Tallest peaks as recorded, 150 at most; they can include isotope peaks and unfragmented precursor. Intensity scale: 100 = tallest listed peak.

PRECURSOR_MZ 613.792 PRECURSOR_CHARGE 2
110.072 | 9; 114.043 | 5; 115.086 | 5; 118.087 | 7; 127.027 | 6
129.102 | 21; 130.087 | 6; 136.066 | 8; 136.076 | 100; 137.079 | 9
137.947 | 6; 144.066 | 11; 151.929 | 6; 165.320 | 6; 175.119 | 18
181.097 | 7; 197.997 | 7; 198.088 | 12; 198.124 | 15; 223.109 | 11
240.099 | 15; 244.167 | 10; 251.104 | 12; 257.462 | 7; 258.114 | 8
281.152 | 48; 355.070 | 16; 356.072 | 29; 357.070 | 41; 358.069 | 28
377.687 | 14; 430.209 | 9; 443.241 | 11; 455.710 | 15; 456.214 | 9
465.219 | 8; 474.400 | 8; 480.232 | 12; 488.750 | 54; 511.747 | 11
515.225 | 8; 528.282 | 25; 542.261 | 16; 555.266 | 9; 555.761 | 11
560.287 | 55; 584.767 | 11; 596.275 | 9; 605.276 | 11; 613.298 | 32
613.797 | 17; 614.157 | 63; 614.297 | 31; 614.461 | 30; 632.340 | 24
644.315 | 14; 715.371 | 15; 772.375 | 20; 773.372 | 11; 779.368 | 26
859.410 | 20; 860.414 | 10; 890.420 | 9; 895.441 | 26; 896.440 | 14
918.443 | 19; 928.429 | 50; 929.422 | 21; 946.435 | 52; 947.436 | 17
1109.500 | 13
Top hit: GRTQGGSQSSYV - confident
Modified residues: none | Elemental formula: C49H79N17O20 | Theoretical neutral mass: 1225.5687 Da | Matched intensity: 35% | Protein match: Semenogelin-2 (SEMG2, Q02383) | Residues: 184-195 | Taxon: Homo sapiens | Termini: one end was not made by the enzyme | Order taken from the database: G1-Q4, G5-S7
Fragment ions: y1 (118.087), imm(Y) (136.076), imm(Y) iso1 (137.079), y2 (281.152), b8-H2O^2+ (377.687), b9^2+ (430.209), b4 (443.241), b11^2+ (555.266), p-NH3^2+ (605.276), p^2+ (613.797), b7 (644.315), b8 (772.375), b8 iso1 (773.372), b9 (859.410), b9 iso1 (860.414), a10 (918.443), b10-H2O (928.429), b10 (946.435), b10 iso1 (947.436), b11 (1109.500)

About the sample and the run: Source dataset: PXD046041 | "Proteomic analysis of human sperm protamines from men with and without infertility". Source species: Homo sapiens. Experimental condition: material: sperm; extract: acid-extracted protamines, gel bands of protamine 1 and 2. Proteins were proteolysed with trypsin. Spectra from Orbitrap Fusion Lumos.